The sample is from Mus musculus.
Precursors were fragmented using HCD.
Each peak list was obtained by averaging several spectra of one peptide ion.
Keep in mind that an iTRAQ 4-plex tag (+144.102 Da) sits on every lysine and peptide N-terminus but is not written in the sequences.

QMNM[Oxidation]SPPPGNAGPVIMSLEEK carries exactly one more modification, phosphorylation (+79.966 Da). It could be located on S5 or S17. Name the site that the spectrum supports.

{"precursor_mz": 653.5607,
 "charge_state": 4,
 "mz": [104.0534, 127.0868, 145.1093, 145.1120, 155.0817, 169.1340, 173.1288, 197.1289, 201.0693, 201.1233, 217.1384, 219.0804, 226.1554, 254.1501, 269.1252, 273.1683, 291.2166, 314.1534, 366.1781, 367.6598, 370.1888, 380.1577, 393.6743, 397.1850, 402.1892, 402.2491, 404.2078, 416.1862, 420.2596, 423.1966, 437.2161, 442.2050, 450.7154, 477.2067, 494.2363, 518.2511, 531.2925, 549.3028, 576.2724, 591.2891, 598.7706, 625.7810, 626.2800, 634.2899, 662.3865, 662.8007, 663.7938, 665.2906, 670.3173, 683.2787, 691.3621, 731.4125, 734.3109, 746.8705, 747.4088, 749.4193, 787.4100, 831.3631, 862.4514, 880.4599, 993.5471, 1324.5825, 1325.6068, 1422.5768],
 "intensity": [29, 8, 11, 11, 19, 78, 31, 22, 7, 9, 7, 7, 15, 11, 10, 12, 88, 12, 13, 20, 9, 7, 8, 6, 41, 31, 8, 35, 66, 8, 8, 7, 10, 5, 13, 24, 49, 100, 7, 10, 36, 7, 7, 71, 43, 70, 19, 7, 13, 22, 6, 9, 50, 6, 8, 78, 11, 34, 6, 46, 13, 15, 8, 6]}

y5 at 749.4193, y6 at 880.4599 and y7 at 993.5471 will fit S5 but will not fit S17. The site of modification is S5; the peptide is QMNM[Oxidation]S[Phospho]PPPGNAGPVIMSLEEK.

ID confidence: 0.98
Ions assigned: y1 = 291.2166, y2 = 420.2596, y3 = 549.3028, y4 = 662.3865, y5 = 749.4193, y6 = 880.4599, y7 = 993.5471, b1 = 273.1683, b2 = 404.2078, b3 = 518.2511, b4 = 665.2906, b12 = 1422.5768, y2-H2O = 402.2491, y3-H2O = 531.2925, y5-H2O = 731.4125, y6-H2O = 862.4514, b5-H3PO4 = 734.3109, b6-H3PO4 = 831.3631, internal PG-CO = 127.0868, internal PG = 155.0817, internal PV-CO = 169.1340, internal SL-CO = 173.1288, internal PV = 197.1289, internal MS-H2O = 201.0693, internal SL = 201.1233, internal MS = 219.0804, internal GPV = 254.1501, internal PGN = 269.1252, internal PPGN = 366.1781, internal PGNAG = 397.1850, internal PPGNA = 437.2161, internal PPGNAG = 494.2363, immonium M = 104.0534, tag ion = 145.1093